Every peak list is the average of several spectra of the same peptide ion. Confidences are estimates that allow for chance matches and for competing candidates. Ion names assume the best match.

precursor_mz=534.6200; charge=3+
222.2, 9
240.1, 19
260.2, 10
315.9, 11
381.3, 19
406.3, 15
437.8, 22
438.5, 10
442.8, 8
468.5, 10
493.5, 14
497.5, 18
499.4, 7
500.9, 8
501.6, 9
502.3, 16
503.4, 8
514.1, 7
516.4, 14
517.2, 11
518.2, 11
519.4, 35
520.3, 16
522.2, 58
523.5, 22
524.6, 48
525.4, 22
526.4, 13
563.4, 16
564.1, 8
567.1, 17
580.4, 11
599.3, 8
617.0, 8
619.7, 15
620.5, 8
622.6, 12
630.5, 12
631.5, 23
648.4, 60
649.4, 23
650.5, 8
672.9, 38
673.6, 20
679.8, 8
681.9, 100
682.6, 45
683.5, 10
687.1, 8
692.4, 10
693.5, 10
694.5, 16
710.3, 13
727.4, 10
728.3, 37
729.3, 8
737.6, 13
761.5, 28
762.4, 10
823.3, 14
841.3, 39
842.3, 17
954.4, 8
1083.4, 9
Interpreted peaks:
  406.3 y3+
  519.4 y4+
  260.2 y4++
  648.4 y5+
  761.5 y6+
  381.3 y6++
  437.8 y7++
  567.1 y9++
  631.5 y10++
  681.9 y11++
  240.1 b2+
  599.3 b5+
  841.3 b7+
  954.4 b8+
  672.9 y11-H2O++
  222.2 b2-H2O+
  710.3 b6-H2O+
  502.3 y8++ or y4-NH3+
  728.3 b6+ or b12++
  520.3 y4+ M+1
  649.4 y5+ M+1
  762.4 y6+ M+1
  842.3 b7+ M+1
Call: Q[-17.0265]KTEEELLEIMKK
Confidence in the match: firm, 99%
Modified residues: cyclisation to pyroglutamate on Q1 | Calculated monoisotopic mass: 1600.8382 Da | Share of listed intensity explained: 50% | Backbone bonds with an ion: 9 of 12 | Protein match: Liver carboxylesterase 1F (Ces1f, Q64573) | Protein's organism: Rattus norvegicus | Order not fixed by the main ion series: Q1-K2, M11-K13

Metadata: Sample species: Rattus norvegicus. Which fragmentation method? CID. Expect fragment mass errors of up to 0.5 m/z.